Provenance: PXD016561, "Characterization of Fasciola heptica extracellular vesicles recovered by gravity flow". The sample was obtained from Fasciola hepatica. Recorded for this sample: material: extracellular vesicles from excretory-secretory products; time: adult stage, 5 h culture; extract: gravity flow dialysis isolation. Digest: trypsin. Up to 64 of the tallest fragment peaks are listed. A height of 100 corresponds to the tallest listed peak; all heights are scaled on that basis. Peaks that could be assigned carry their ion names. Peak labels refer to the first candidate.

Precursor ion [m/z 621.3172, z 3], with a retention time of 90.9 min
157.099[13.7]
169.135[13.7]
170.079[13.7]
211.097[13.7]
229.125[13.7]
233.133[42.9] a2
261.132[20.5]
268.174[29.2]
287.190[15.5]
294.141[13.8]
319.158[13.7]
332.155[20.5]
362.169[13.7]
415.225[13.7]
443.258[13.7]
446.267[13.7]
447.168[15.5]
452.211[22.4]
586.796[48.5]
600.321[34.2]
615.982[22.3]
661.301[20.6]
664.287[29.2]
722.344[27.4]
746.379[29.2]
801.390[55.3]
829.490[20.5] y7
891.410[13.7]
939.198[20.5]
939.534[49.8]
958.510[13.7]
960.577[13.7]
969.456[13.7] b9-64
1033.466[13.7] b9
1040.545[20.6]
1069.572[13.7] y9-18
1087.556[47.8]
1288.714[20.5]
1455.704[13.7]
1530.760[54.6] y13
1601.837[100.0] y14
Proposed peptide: M(ox)LADQTVEEHIGYLVK
ID confidence: 0.60
Also possible: anything else 0.40
Observed mass: 1860.930 Da